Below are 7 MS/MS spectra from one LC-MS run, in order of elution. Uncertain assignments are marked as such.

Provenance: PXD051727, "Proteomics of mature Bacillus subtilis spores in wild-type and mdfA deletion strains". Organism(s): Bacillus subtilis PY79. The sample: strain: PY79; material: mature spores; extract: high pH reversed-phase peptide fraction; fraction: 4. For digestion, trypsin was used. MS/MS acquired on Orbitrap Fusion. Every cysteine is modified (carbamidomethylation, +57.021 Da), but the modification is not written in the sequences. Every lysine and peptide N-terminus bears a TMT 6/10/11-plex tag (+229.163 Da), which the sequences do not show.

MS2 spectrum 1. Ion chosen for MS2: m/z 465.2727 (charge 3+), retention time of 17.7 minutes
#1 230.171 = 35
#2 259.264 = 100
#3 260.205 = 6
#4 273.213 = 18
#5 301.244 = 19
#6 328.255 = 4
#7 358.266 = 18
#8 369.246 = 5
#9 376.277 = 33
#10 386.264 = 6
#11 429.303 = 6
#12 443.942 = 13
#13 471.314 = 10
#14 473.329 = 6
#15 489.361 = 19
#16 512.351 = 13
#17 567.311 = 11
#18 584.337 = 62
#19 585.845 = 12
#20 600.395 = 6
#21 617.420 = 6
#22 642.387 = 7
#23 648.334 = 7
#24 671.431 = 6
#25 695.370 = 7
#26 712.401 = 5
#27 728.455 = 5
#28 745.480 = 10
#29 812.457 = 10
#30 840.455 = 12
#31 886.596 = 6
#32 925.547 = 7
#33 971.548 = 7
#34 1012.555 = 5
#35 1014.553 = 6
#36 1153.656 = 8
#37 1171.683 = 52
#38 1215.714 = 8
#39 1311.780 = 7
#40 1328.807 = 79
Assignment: RM(ox)DQQLK at M+1
Posterior probability: 90%
Chemical formula: C53[13C]8H107N15[15N]2O17S; Explained intensity: 32%; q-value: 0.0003; Precursor neutral mass: 1392.796 Da (M+1 peak)
Assigned peaks:
#1 230.171 = 35 tag ion
#2 259.264 = 100 unassigned
#3 260.205 = 6 unassigned
#4 273.213 = 18 unassigned
#5 301.244 = 19 unassigned
#6 328.255 = 4 unassigned
#7 358.266 = 18 y1-H2O
#8 369.246 = 5 unassigned
#9 376.277 = 33 y1
#10 386.264 = 6 unassigned
#11 429.303 = 6 unassigned
#12 443.942 = 13 unassigned
#13 471.314 = 10 unassigned
#14 473.329 = 6 unassigned
#15 489.361 = 19 y2
#16 512.351 = 13 unassigned
#17 567.311 = 11 unassigned
#18 584.337 = 62 b3-CH4SO
#19 585.845 = 12 unassigned
#20 600.395 = 6 y3-NH3
#21 617.420 = 6 y3
#22 642.387 = 7 unassigned
#23 648.334 = 7 b3
#24 671.431 = 6 unassigned
#25 695.370 = 7 unassigned
#26 712.401 = 5 unassigned
#27 728.455 = 5 y4-NH3
#28 745.480 = 10 y4
#29 812.457 = 10 unassigned
#30 840.455 = 12 b5-CH4SO
#31 886.596 = 6 unassigned
#32 925.547 = 7 unassigned
#33 971.548 = 7 unassigned
#34 1012.555 = 5 unassigned
#35 1014.553 = 6 unassigned
#36 1153.656 = 8 unassigned
#37 1171.683 = 52 unassigned
#38 1215.714 = 8 unassigned
#39 1311.780 = 7 unassigned
#40 1328.807 = 79 unassigned

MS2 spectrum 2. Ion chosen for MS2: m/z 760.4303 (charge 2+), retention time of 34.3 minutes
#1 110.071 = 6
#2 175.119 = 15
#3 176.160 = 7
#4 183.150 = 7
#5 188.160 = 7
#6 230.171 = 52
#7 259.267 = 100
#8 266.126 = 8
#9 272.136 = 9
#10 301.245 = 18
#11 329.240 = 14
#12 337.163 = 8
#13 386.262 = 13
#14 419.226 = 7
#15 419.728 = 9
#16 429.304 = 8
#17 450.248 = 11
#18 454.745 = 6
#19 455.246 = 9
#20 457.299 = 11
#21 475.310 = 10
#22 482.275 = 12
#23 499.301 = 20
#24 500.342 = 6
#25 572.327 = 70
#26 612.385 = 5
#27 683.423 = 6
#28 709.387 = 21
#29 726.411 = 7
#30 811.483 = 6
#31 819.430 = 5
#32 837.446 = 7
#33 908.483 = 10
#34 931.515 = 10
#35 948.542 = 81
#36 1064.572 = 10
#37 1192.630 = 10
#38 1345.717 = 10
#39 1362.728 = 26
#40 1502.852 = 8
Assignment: VGAN(deam)HQALPINR
Posterior probability: 99%
Chemical formula: C63[13C]4H111N20[15N]O19; Explained intensity: 66%; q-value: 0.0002; Precursor neutral mass: 1518.846 Da
Assigned peaks:
#1 110.071 = 6 immonium H
#2 175.119 = 15 y1
#3 176.160 = 7 unassigned
#4 183.150 = 7 unassigned
#5 188.160 = 7 unassigned
#6 230.171 = 52 tag ion
#7 259.267 = 100 unassigned
#8 266.126 = 8 int(HQ)
#9 272.136 = 9 y2-NH3
#10 301.245 = 18 a1
#11 329.240 = 14 b1
#12 337.163 = 8 int(HQA)
#13 386.262 = 13 b2
#14 419.226 = 7 b6++
#15 419.728 = 9 unassigned
#16 429.304 = 8 a3
#17 450.248 = 11 int(HQAL)
#18 454.745 = 6 b7++
#19 455.246 = 9 unassigned
#20 457.299 = 11 b3
#21 475.310 = 10 unassigned
#22 482.275 = 12 y4-NH3
#23 499.301 = 20 y4
#24 500.342 = 6 unassigned
#25 572.327 = 70 b4
#26 612.385 = 5 y5
#27 683.423 = 6 y6
#28 709.387 = 21 b5
#29 726.411 = 7 unassigned
#30 811.483 = 6 y7
#31 819.430 = 5 b6-H2O
#32 837.446 = 7 b6
#33 908.483 = 10 b7
#34 931.515 = 10 y8-NH3
#35 948.542 = 81 y8
#36 1064.572 = 10 unassigned
#37 1192.630 = 10 unassigned
#38 1345.717 = 10 unassigned
#39 1362.728 = 26 unassigned
#40 1502.852 = 8 unassigned

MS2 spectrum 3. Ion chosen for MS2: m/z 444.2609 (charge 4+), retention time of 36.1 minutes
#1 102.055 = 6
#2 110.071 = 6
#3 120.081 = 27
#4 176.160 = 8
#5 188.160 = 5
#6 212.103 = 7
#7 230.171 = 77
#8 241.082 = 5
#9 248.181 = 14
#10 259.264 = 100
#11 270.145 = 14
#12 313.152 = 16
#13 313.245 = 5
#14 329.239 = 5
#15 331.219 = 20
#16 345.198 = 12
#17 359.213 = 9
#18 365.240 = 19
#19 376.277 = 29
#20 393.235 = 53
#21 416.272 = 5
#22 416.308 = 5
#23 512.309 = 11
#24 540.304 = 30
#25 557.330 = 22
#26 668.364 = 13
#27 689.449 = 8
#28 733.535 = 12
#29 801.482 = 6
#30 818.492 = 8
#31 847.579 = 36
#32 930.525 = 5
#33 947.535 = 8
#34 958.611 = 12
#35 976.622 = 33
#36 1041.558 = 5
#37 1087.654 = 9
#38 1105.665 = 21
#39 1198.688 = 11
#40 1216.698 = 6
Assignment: YFQEENKK at M+1
Posterior probability: 99%
Chemical formula: C73[13C]12H132N15[15N]3O22; Explained intensity: 56%; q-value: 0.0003; Precursor neutral mass: 1773.014 Da (M+1 peak)
Assigned peaks:
#1 102.055 = 6 immonium E
#2 110.071 = 6 unassigned
#3 120.081 = 27 immonium F
#4 176.160 = 8 unassigned
#5 188.160 = 5 unassigned
#6 212.103 = 7 unassigned
#7 230.171 = 77 tag ion
#8 241.082 = 5 unassigned
#9 248.181 = 14 unassigned
#10 259.264 = 100 unassigned
#11 270.145 = 14 unassigned
#12 313.152 = 16 unassigned
#13 313.245 = 5 unassigned
#14 329.239 = 5 unassigned
#15 331.219 = 20 unassigned
#16 345.198 = 12 unassigned
#17 359.213 = 9 unassigned
#18 365.240 = 19 a1
#19 376.277 = 29 y1
#20 393.235 = 53 b1
#21 416.272 = 5 unassigned
#22 416.308 = 5 unassigned
#23 512.309 = 11 a2
#24 540.304 = 30 b2
#25 557.330 = 22 unassigned
#26 668.364 = 13 b3
#27 689.449 = 8 unassigned
#28 733.535 = 12 y2
#29 801.482 = 6 unassigned
#30 818.492 = 8 unassigned
#31 847.579 = 36 y3
#32 930.525 = 5 unassigned
#33 947.535 = 8 unassigned
#34 958.611 = 12 y4-H2O
#35 976.622 = 33 y4
#36 1041.558 = 5 unassigned
#37 1087.654 = 9 y5-H2O
#38 1105.665 = 21 y5
#39 1198.688 = 11 unassigned
#40 1216.698 = 6 y6-NH3

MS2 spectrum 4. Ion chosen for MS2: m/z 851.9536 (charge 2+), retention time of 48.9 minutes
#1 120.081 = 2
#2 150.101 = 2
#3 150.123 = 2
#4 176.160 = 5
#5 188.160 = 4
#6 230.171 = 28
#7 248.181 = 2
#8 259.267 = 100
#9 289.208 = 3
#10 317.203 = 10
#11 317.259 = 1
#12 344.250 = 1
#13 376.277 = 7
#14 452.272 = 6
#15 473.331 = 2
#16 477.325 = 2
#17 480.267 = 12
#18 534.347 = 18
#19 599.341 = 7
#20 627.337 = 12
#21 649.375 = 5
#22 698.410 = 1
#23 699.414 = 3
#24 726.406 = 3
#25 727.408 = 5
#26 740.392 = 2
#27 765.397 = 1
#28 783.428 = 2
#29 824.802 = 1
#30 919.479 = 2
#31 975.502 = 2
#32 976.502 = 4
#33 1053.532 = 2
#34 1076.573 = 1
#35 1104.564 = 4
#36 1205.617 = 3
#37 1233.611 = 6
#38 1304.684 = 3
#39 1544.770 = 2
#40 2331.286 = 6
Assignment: SYFVGPGDN(deam)GTK at M+2
Posterior probability: 90%
Chemical formula: C71[13C]8H119N15[15N]2O24; Explained intensity: 46%; Precursor neutral mass: 1701.893 Da (M+2 peak)
Assigned peaks:
#1 120.081 = 2 immonium F
#2 150.101 = 2 unassigned
#3 150.123 = 2 unassigned
#4 176.160 = 5 unassigned
#5 188.160 = 4 unassigned
#6 230.171 = 28 tag ion
#7 248.181 = 2 unassigned
#8 259.267 = 100 unassigned
#9 289.208 = 3 a1
#10 317.203 = 10 b1
#11 317.259 = 1 unassigned
#12 344.250 = 1 unassigned
#13 376.277 = 7 y1
#14 452.272 = 6 a2
#15 473.331 = 2 unassigned
#16 477.325 = 2 y2
#17 480.267 = 12 b2
#18 534.347 = 18 y3
#19 599.341 = 7 a3
#20 627.337 = 12 b3
#21 649.375 = 5 y4
#22 698.410 = 1 a4
#23 699.414 = 3 a4 M+1
#24 726.406 = 3 b4
#25 727.408 = 5 b4 M+1
#26 740.392 = 2 unassigned
#27 765.397 = 1 unassigned
#28 783.428 = 2 b5
#29 824.802 = 1 unassigned
#30 919.479 = 2 unassigned
#31 975.502 = 2 y8
#32 976.502 = 4 y8 M+1
#33 1053.532 = 2 unassigned
#34 1076.573 = 1 unassigned
#35 1104.564 = 4 unassigned
#36 1205.617 = 3 unassigned
#37 1233.611 = 6 unassigned
#38 1304.684 = 3 unassigned
#39 1544.770 = 2 unassigned
#40 2331.286 = 6 unassigned

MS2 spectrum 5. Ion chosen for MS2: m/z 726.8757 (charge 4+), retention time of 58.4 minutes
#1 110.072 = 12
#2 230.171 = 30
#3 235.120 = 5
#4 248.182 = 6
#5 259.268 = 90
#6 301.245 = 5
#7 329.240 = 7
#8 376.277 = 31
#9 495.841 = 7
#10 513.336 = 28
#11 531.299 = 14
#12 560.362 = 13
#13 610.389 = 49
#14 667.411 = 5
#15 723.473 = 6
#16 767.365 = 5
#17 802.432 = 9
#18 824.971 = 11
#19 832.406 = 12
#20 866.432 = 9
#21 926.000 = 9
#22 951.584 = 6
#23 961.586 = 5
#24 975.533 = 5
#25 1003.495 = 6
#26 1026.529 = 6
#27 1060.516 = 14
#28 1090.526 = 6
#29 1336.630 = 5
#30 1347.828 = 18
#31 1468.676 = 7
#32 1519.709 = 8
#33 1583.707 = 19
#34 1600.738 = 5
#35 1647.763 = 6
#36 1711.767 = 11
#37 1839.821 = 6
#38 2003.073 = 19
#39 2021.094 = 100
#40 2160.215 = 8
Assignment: GMM(ox)TTVHSYTNDQQILDLPHK at M+1
Posterior probability: 50%
Alternatives: GM(ox)MTTVHSYTNDQQILDLPHK at M+1 (45%)
Precursor neutral mass: 2903.474 Da (M+1 peak)
Assigned peaks (best match):
#1 110.072 = 12 immonium H
#2 230.171 = 30 tag ion
#3 235.120 = 5 unassigned
#4 248.182 = 6 unassigned
#5 259.268 = 90 unassigned
#6 301.245 = 5 unassigned
#7 329.240 = 7 unassigned
#8 376.277 = 31 y1
#9 495.841 = 7 unassigned
#10 513.336 = 28 y2
#11 531.299 = 14 unassigned
#12 560.362 = 13 unassigned
#13 610.389 = 49 y3
#14 667.411 = 5 unassigned
#15 723.473 = 6 y4
#16 767.365 = 5 b5
#17 802.432 = 9 b6-CH4SO
#18 824.971 = 11 unassigned
#19 832.406 = 12 unassigned
#20 866.432 = 9 b6
#21 926.000 = 9 unassigned
#22 951.584 = 6 y6
#23 961.586 = 5 unassigned
#24 975.533 = 5 unassigned
#25 1003.495 = 6 b7
#26 1026.529 = 6 b8-CH4SO
#27 1060.516 = 14 unassigned
#28 1090.526 = 6 b8
#29 1336.630 = 5 b10-H2O
#30 1347.828 = 18 unassigned
#31 1468.676 = 7 b11
#32 1519.709 = 8 b12-CH4SO
#33 1583.707 = 19 b12
#34 1600.738 = 5 unassigned
#35 1647.763 = 6 b13-CH4SO
#36 1711.767 = 11 b13
#37 1839.821 = 6 b14
#38 2003.073 = 19 unassigned
#39 2021.094 = 100 unassigned
#40 2160.215 = 8 unassigned

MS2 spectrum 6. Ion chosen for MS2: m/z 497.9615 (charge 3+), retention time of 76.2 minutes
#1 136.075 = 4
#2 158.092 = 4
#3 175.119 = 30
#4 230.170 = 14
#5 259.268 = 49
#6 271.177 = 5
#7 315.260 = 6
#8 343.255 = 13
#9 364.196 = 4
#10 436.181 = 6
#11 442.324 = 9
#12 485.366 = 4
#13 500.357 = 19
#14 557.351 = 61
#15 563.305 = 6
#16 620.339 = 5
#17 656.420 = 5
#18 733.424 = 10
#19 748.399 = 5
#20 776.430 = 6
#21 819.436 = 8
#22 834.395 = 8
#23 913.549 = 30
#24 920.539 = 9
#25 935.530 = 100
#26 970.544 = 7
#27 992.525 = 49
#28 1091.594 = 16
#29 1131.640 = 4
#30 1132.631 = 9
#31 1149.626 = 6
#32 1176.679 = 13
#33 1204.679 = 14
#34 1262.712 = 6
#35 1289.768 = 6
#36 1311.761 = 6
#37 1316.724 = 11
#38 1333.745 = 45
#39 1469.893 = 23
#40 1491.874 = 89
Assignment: LVDVAQDVIIR with a sodium ion in place of a proton (+21.982 Da); the site is not settled
Posterior probability: 90%
Precursor neutral mass: 1490.863 Da
Assigned peaks:
#1 136.075 = 4 unassigned
#2 158.092 = 4 y1-NH3
#3 175.119 = 30 y1
#4 230.170 = 14 tag ion
#5 259.268 = 49 unassigned
#6 271.177 = 5 y2-NH3
#7 315.260 = 6 a1
#8 343.255 = 13 b1
#9 364.196 = 4 unassigned
#10 436.181 = 6 int(VAQD(na))
#11 442.324 = 9 b2
#12 485.366 = 4 unassigned
#13 500.357 = 19 y4
#14 557.351 = 61 b3
#15 563.305 = 6 unassigned
#16 620.339 = 5 y5-NH3
#17 656.420 = 5 b4
#18 733.424 = 10 unassigned
#19 748.399 = 5 y6-NH3
#20 776.430 = 6 unassigned
#21 819.436 = 8 y7-NH3
#22 834.395 = 8 unassigned
#23 913.549 = 30 unassigned
#24 920.539 = 9 unassigned
#25 935.530 = 100 y8
#26 970.544 = 7 unassigned
#27 992.525 = 49 b7
#28 1091.594 = 16 b8
#29 1131.640 = 4 unassigned
#30 1132.631 = 9 unassigned
#31 1149.626 = 6 y10
#32 1176.679 = 13 a9
#33 1204.679 = 14 b9
#34 1262.712 = 6 unassigned
#35 1289.768 = 6 unassigned
#36 1311.761 = 6 unassigned
#37 1316.724 = 11 unassigned
#38 1333.745 = 45 unassigned
#39 1469.893 = 23 unassigned
#40 1491.874 = 89 p

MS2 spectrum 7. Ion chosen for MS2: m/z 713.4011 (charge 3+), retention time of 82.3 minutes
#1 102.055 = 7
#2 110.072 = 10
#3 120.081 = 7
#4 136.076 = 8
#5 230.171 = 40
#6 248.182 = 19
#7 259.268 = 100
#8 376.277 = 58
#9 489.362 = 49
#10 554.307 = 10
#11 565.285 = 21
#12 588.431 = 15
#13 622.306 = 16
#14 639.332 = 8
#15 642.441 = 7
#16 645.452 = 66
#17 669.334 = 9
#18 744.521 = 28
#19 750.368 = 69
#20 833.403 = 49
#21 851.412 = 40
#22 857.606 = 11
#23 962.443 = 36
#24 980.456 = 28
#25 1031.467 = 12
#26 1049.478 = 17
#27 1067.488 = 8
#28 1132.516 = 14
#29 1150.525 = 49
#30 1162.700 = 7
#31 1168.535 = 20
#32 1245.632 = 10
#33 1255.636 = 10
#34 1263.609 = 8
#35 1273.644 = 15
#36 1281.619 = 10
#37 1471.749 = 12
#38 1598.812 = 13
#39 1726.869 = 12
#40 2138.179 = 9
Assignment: DGYGQTESTLLVGVLK
Posterior probability: 90%
Chemical formula: C90[13C]8H162N20[15N]2O30; Explained intensity: 70%; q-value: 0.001; Precursor neutral mass: 2137.181 Da
Assigned peaks:
#1 102.055 = 7 immonium E
#2 110.072 = 10 unassigned
#3 120.081 = 7 unassigned
#4 136.076 = 8 immonium Y
#5 230.171 = 40 tag ion
#6 248.182 = 19 unassigned
#7 259.268 = 100 unassigned
#8 376.277 = 58 y1
#9 489.362 = 49 y2
#10 554.307 = 10 unassigned
#11 565.285 = 21 b3
#12 588.431 = 15 y3
#13 622.306 = 16 b4
#14 639.332 = 8 unassigned
#15 642.441 = 7 unassigned
#16 645.452 = 66 y4
#17 669.334 = 9 unassigned
#18 744.521 = 28 y5
#19 750.368 = 69 b5
#20 833.403 = 49 b6-H2O
#21 851.412 = 40 b6
#22 857.606 = 11 y6
#23 962.443 = 36 b7-H2O
#24 980.456 = 28 b7
#25 1031.467 = 12 unassigned
#26 1049.478 = 17 b8-H2O
#27 1067.488 = 8 b8
#28 1132.516 = 14 unassigned
#29 1150.525 = 49 b9-H2O
#30 1162.700 = 7 unassigned
#31 1168.535 = 20 b9
#32 1245.632 = 10 unassigned
#33 1255.636 = 10 unassigned
#34 1263.609 = 8 b10-H2O
#35 1273.644 = 15 unassigned
#36 1281.619 = 10 b10
#37 1471.749 = 12 unassigned
#38 1598.812 = 13 unassigned
#39 1726.869 = 12 unassigned
#40 2138.179 = 9 unassigned